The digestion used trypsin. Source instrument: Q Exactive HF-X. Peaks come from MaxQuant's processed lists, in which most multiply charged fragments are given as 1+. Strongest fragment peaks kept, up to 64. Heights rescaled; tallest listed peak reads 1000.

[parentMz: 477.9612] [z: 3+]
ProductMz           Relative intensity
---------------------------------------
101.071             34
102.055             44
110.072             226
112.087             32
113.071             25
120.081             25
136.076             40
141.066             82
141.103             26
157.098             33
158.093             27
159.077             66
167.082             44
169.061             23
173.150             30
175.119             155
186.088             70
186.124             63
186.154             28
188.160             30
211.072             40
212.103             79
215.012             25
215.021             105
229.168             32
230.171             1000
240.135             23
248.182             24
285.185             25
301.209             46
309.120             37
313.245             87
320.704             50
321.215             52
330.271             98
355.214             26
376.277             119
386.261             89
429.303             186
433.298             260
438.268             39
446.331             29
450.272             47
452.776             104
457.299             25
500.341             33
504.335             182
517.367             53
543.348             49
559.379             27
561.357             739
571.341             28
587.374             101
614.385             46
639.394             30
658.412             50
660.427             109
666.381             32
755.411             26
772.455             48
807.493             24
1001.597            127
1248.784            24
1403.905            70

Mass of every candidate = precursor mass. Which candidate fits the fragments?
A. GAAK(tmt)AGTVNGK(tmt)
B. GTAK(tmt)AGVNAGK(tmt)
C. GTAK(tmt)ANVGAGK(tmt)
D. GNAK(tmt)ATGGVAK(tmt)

It's C: GTAK(tmt)ANVGAGK(tmt).

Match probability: 99%
What each peak is:
* 376.277 = y1
* 433.298 = y2
* 504.335 = y3
* 561.357 = y4
* 660.427 = y5
* 159.077 = b2
* 587.374 = b4
* 658.412 = b5
* 772.455 = b6
* 543.348 = y4-18
* 141.066 = b2-18
* 212.103 = b3-18
* 285.185 = b4-18(2+)
* 320.704 = b5-18(2+)
* 559.379 = a4
* 186.088 = internal-GAG
* 500.341 = internal-AK(tmt)A
* 614.385 = internal-AK(tmt)AN
* 230.171 = tag ion